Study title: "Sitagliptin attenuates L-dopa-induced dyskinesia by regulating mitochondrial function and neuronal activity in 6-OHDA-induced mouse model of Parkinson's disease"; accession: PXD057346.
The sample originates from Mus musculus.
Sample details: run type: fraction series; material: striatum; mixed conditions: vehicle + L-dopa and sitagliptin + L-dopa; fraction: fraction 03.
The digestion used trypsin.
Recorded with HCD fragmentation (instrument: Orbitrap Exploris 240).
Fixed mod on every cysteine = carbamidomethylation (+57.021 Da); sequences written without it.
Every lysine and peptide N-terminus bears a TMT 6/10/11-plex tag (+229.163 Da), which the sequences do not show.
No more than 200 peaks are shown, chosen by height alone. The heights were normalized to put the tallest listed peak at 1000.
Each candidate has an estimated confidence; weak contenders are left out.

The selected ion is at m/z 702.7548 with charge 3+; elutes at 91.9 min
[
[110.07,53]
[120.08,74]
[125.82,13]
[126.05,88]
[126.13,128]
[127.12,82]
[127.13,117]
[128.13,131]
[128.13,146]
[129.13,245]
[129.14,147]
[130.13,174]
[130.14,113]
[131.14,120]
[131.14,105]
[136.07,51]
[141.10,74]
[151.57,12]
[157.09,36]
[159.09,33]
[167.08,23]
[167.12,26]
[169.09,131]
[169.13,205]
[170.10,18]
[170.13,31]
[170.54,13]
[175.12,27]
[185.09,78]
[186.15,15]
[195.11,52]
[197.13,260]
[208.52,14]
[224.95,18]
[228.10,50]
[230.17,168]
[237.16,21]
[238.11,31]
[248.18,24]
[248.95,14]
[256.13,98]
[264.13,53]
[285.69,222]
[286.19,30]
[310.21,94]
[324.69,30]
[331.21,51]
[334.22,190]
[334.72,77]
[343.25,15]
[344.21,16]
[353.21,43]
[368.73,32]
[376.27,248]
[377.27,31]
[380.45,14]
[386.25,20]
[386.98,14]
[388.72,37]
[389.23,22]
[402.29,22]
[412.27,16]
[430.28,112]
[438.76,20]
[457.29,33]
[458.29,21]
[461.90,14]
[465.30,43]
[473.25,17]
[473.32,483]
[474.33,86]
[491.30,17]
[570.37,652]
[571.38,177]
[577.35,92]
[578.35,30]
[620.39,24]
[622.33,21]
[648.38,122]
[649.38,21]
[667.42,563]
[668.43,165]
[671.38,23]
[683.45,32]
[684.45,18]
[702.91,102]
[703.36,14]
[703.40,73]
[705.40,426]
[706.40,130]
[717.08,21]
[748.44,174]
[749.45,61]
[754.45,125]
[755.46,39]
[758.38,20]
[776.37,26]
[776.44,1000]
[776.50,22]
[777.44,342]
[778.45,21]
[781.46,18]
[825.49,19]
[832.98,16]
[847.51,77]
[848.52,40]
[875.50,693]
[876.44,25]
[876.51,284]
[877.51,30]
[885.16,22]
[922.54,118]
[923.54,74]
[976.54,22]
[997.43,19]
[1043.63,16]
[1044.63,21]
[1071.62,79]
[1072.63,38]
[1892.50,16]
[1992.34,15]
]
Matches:
* TVFAGAVPVLPASPPPK (0.99)
Calculated monoisotopic mass: 2105.2654 Da
Mass error: -10.8 ppm
Matched intensity: 88%
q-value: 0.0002
Species: Mus musculus
Order not fixed by the main ion series: P8-V9
Explained peaks: 376.27 -> y1, 473.32 -> y2, 237.16 -> y2^2, 570.37 -> y3, 285.69 -> y3^2, 667.42 -> y4, 334.22 -> y4^2, 754.45 -> y5, 825.49 -> y6, 922.54 -> y7, 331.21 -> b1, 430.28 -> b2, 577.35 -> b3, 648.38 -> b4, 705.40 -> b5, 776.44 -> b6, 875.50 -> b7, 1071.62 -> b9, 368.73 -> y5-18^2, 412.27 -> b2-18, 402.29 -> a2, 620.39 -> a4, 748.44 -> a6, 847.51 -> a7, 1043.63 -> a9, 141.10 -> int PA-28, 157.09 -> int SP-28, 167.08 -> int SP-18, 167.12 -> int PP-28, 169.09 -> int PA, 169.13 -> int VP-28, 185.09 -> int SP, 195.11 -> int PP, 197.13 -> int VP, 238.11 -> int PAS-18, 256.13 -> int PAS, 310.21 -> int PVL, 120.08 -> imm. F, 230.17 -> cleaved tag, 126.13 -> reporter, 127.12 -> reporter, 127.13 -> reporter, 128.13 -> reporter, 128.13 -> reporter, 129.13 -> reporter, 129.14 -> reporter, 130.13 -> reporter, 130.14 -> reporter, 131.14 -> reporter, 131.14 -> reporter, 170.10 -> int PA iso1, 170.13 -> int VP-28 iso1, 286.19 -> y3^2 iso1, 334.72 -> y4^2 iso1, 377.27 -> y1 iso1, 474.33 -> y2 iso1, 571.38 -> y3 iso1, 578.35 -> b3 iso1, 649.38 -> b4 iso1, 668.43 -> y4 iso1, 706.40 -> b5 iso1, 749.45 -> a6 iso1, 755.46 -> y5 iso1, 777.44 -> b6 iso1, 778.45 -> b6 iso2, 848.52 -> a7 iso1, 876.51 -> b7 iso1, 877.51 -> b7 iso2, 923.54 -> y7 iso1, 1072.63 -> b9 iso1